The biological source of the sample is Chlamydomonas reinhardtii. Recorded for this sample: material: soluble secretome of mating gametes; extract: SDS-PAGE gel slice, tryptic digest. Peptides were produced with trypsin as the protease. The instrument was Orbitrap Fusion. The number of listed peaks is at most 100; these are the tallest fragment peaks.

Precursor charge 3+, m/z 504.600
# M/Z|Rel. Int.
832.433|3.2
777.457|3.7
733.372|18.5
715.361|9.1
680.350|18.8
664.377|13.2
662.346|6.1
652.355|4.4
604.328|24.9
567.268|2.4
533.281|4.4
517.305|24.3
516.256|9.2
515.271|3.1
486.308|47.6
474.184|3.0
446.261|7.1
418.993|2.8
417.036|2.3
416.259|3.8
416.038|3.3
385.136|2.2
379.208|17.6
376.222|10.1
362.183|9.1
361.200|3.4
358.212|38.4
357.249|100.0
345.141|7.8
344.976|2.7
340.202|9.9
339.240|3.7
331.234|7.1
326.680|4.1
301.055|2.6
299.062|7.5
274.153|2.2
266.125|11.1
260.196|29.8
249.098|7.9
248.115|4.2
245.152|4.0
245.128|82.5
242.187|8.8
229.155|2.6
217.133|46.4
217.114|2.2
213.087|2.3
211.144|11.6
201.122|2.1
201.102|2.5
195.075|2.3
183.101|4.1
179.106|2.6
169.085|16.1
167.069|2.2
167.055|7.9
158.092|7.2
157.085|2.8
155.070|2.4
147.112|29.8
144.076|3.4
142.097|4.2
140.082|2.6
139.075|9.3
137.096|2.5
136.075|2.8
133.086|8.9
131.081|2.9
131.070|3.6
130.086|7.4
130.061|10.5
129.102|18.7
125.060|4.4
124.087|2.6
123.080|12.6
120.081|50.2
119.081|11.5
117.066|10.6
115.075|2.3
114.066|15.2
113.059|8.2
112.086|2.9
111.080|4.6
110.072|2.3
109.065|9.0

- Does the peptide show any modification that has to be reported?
  No modifications to list.

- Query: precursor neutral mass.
  That works out to 1510.778 Da: (m/z − 1.00728) × 3.

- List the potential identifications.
  QHLPGFVESADALK, probability 99%

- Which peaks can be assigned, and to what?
  immonium F (120.081), y1 (147.112), y2 (260.196), y6 (604.328), b6 (680.350), y1-H2O (129.102), y7 (733.372), b3 (379.208), b2 (266.125), b5-NH3 (516.256), b3-NH3 (362.183), y7-H2O (715.361), y2-H2O (242.187), b2-NH3 (249.098), internal-SADA (345.141), y1-NH3 (130.086), y4 (446.261), y3 (331.234), b6-H2O (662.346), a6 (652.355), b5 (533.281), b2-H2O (248.115), b3-H2O (361.200), y8 (832.433), b5-H2O (515.271), immonium H (110.072)

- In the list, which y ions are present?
  y1, y2, y3, y4, y6, y7 and y8.